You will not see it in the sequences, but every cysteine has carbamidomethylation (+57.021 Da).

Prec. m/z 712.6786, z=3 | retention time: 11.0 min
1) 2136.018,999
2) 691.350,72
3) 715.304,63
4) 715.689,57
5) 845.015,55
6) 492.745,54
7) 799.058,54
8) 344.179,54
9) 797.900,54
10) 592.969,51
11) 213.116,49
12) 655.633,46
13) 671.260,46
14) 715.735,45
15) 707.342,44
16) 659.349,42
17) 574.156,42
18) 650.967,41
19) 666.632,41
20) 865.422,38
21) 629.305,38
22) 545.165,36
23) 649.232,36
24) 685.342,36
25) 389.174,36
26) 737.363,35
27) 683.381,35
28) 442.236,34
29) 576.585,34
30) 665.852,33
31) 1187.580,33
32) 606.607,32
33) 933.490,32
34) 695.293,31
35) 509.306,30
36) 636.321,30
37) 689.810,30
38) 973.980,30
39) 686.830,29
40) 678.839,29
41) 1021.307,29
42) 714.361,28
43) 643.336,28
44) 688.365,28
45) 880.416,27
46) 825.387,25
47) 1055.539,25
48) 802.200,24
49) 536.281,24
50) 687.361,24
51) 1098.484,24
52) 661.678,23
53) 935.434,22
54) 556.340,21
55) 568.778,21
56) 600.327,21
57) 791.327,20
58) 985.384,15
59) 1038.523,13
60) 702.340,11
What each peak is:
y4 536.281
y9++ 568.778
b6 687.361
b6++ 344.179
b11++ 629.305
b12++ +V 678.839
parent 2136.018
Assignment: RPAQAYPSEKEVDEIM[+15.9949]EK
Confidence: 90%
Alternatives: none close
Theoretical neutral mass: 2135.0205 Da; Precursor mass error: -3.0 ppm; Backbone bonds with an ion: 5 of 17; Species: Akkermansia muciniphila

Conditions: Sample origin: Akkermansia muciniphila ATCC BAA-835. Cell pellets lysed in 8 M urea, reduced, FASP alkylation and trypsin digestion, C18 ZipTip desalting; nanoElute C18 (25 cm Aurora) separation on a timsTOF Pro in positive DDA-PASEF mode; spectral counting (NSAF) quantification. The sample: strain: ATCC BAA-835; treatment: monoculture; medium: BHI base medium; material: cell pellet; time: 24 h. The peptides result from digestion with trypsin. The spectra were recorded on timsTOF Pro.